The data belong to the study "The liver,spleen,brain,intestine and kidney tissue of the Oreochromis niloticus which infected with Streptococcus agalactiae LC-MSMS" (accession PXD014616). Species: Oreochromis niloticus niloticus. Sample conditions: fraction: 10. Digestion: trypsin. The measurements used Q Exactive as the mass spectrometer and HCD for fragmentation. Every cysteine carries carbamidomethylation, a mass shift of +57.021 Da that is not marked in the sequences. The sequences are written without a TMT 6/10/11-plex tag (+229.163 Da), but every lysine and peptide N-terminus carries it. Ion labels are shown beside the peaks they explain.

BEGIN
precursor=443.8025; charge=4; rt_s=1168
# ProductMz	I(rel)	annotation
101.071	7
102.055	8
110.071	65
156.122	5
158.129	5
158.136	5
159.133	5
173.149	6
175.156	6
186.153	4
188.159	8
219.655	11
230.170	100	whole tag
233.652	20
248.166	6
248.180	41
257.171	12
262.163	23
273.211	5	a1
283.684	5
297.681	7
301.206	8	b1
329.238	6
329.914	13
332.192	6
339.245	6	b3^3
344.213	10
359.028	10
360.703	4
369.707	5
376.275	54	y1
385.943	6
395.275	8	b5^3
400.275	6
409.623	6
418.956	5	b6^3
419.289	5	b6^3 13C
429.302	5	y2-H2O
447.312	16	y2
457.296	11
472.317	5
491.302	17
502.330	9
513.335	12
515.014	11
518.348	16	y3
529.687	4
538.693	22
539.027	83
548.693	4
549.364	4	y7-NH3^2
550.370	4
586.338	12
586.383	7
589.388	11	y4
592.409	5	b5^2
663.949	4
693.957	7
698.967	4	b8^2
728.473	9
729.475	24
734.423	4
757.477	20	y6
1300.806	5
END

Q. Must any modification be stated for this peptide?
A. No.

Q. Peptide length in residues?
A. The peptide is 9 residues long.

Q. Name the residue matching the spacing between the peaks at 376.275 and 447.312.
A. Gap of 71.037 observed, consistent with residue mass 71.037 for alanine (A).

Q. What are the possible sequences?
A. AKKPAAAAK (secure)

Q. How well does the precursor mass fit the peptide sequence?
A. Since the calculated m/z is 443.8037, the error works out to -2.6 ppm.

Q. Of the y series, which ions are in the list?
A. y1, y2, y3, y4 and y6.

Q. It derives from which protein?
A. Histone H1 (A0A669DS05), residues 234 to 242 (shared; other genes: 4).

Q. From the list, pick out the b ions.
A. b1, b3, b5, b6 and b8.